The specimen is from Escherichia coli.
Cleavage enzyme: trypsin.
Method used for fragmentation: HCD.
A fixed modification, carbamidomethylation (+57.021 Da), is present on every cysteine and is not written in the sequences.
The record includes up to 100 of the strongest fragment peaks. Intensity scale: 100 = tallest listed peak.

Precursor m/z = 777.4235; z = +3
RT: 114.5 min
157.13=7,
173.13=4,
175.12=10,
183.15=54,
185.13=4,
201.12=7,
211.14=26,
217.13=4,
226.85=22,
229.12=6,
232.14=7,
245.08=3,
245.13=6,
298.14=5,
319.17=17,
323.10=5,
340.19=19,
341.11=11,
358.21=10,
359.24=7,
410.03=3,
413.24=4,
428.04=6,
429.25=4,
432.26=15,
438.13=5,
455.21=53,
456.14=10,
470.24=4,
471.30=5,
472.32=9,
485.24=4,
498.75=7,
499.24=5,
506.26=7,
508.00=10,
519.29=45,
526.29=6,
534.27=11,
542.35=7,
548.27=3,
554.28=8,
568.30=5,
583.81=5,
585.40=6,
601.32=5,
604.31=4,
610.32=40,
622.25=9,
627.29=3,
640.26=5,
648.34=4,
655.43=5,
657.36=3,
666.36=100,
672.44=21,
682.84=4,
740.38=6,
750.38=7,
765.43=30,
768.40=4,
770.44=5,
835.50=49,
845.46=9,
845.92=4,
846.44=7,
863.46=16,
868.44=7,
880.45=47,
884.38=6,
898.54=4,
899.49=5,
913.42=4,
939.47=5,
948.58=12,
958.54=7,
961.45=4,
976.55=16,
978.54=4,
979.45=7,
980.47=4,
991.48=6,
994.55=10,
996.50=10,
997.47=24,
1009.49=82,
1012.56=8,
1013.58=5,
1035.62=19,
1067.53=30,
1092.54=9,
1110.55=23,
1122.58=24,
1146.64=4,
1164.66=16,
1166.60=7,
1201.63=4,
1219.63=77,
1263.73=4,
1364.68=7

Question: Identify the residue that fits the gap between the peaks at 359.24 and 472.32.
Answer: Spacing 113.08 -> leucine or isoleucine (L/I), residue mass 113.08.

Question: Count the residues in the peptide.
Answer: Number of residues: 23.

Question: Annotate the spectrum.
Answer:
175.12	y1 +R
359.24	y3 +AL
472.32	y4 +L
585.40	y5 +I
672.44	y6 +S
835.50	y7 +Y
948.58	y8 +I
1035.62	y9 +S
1164.66	y10 +E
1263.73	y11 +V
627.29	b6
740.38	b7 +L
868.44	b9 +GA
939.47	b10 +A
470.24	b10++
996.50	b11 +G
498.75	b11++
1067.53	b12 +A
534.27	b12++
1166.60	b13 +V
583.81	b13++
648.34	b14++ +E
1146.64	y10-H2O
1364.68	b15-H2O
682.84	b15-H2O++

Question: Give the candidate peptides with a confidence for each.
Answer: SMTGHLLGAAGAVESIYSILALR (0.99)

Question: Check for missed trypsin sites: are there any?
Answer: The peptide contains none.

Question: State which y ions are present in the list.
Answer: y1, y3, y4, y5, y6, y7, y8, y9, y10 and y11.

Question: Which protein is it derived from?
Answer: 3-oxoacyl-[acyl-carrier-protein] synthase 2 (fabF, P0AAI7), residues 337 to 359.

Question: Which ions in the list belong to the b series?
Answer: b6, b7, b9, b10, b11, b12, b13 and b14.